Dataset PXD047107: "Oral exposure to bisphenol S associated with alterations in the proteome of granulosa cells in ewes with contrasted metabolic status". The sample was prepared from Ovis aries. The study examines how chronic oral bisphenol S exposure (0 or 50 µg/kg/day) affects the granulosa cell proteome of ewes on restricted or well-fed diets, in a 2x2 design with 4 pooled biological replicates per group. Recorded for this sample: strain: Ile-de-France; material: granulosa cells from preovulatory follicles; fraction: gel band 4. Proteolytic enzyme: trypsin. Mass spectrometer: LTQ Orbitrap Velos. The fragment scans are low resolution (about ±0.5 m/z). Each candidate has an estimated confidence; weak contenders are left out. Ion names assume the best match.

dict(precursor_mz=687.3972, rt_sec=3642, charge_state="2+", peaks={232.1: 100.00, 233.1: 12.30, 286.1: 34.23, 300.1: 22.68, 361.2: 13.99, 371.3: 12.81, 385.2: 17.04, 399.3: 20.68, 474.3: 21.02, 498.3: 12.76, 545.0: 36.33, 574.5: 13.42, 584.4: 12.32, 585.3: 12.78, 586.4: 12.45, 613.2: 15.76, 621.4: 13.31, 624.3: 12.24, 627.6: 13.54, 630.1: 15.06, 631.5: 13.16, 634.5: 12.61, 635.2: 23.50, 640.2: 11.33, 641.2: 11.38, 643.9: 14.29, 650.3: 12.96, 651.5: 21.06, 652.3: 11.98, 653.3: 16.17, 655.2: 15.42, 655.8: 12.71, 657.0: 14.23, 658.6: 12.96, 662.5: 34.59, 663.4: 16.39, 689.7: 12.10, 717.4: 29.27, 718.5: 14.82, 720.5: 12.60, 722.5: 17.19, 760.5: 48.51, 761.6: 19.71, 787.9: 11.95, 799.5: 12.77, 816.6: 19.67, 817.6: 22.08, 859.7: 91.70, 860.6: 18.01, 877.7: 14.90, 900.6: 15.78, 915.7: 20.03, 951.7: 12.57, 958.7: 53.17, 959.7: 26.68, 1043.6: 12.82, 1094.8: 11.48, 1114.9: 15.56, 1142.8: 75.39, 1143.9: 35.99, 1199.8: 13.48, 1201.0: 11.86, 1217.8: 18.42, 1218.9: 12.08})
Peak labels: 232.1 y2 +GR, 361.2 y3 +E, 474.3 y4 +I, 545.0 y9^2, 1217.8 y10 +E, 286.1 b3 +VGE, 399.3 b4 +I, 498.3 b5 +V, 900.6 b8 +VFR, 1142.8 b10 +IE, 1199.8 b11 +G, 371.3 a4, 1143.9 b10 iso1, 1201.0 b11 iso1, 1218.9 y10 iso1
ID: VGEIVVFRIEGR
How sure: near certain, 99%
Other contenders: none in contention
Mods: none
Molecular formula: C62H104N18O17
Theoretical neutral mass: 1372.7827 Da
Error: -2.1 ppm
Cleavages seen: 8 of 11
Order not shown by the fragments: V1-G2, V6-R8